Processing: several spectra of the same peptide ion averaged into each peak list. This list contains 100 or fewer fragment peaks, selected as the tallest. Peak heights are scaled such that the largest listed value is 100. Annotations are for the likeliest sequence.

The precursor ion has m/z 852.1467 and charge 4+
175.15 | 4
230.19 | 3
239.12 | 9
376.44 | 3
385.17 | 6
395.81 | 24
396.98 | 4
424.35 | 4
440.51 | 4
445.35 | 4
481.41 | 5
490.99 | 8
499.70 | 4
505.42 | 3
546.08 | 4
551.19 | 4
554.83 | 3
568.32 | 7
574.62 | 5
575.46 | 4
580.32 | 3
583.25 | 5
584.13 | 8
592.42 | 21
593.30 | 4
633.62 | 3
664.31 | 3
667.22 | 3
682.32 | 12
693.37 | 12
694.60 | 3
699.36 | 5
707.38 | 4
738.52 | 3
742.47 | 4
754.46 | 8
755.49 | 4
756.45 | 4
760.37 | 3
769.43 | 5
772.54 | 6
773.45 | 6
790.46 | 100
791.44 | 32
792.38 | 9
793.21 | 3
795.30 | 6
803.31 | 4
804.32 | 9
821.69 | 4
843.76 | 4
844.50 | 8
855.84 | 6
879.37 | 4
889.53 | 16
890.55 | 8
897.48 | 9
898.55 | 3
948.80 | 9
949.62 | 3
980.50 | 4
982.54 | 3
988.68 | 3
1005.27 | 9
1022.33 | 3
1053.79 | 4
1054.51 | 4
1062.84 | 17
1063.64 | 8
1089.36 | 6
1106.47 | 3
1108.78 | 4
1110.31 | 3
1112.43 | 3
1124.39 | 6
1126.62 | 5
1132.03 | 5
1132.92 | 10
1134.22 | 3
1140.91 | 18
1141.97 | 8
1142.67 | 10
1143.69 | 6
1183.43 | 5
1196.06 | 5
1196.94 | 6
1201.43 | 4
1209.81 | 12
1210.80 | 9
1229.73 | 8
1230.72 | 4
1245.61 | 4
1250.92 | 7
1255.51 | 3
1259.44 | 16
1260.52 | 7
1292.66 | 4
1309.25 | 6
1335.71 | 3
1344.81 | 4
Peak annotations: y(1)+ 175.15, b(2)+ 239.12, y(7)++ 395.81, b(4)+ 424.35, b(5)+ 481.41, y(4)+ 505.42, b(6)+ 568.32, y(5)+ or b(12)++ 592.42, b(7)-H2O+ 664.31, b(7)+ 682.32, y(6)+ 693.37, b(8)+ 769.43, y(7)+ 790.46, y(7)+ 13C 791.44, y(8)+ 889.53, y(8)+ 13C 890.55, b(9)+ 897.48, b(9)+ 13C 898.55, y(18)++ 948.80, b(10)-H2O+ 980.50, y(9)+ 988.68, y(19)++ 1005.27, y(20)++ 1062.84, b(11)+ 1126.62, b(22)++ 1132.92, y(22)++ 1140.91, y(11)+ 1142.67, y(11)+ 13C 1143.69, b(24)++ 1209.81, y(12)+ 1229.73, y(12)+ 13C 1230.72, b(25)++ 1259.44, y(13)+ 1344.81
Putative peptide: THGQGSNSQTQGVDLSVNNHDSPGVVPTSNSER
ID confidence: near certain
PTMs: none; Matched intensity: 56%

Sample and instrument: Organism(s): Zea mays. Ions fragmented via HCD. Fragments were measured at unit resolution, so match them within 0.5 m/z.